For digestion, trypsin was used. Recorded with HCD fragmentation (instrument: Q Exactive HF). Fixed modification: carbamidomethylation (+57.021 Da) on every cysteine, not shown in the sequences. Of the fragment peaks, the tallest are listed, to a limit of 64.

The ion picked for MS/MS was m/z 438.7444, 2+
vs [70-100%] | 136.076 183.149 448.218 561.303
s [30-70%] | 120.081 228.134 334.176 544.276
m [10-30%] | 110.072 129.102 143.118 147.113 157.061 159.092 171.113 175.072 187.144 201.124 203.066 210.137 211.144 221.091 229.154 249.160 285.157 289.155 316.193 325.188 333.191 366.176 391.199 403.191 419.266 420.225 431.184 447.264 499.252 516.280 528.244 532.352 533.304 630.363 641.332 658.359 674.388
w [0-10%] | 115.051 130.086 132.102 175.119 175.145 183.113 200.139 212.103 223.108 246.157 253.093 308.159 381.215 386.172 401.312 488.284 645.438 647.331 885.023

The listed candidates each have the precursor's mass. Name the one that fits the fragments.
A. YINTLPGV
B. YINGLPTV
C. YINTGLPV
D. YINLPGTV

Option B. Matched b and y ions stand at 1 for A, 5 for B, 1 for C and 2 for D.

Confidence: 85%
Annotation: y3 316.19, b3 391.20, b4 448.22, b5 561.30, b6 658.36, y2-H2O 201.12, b5-NH3 544.28, b6-NH3 641.33, a2 249.16, a4 420.23, a6 630.36, internal ING 285.16, immonium Y 136.08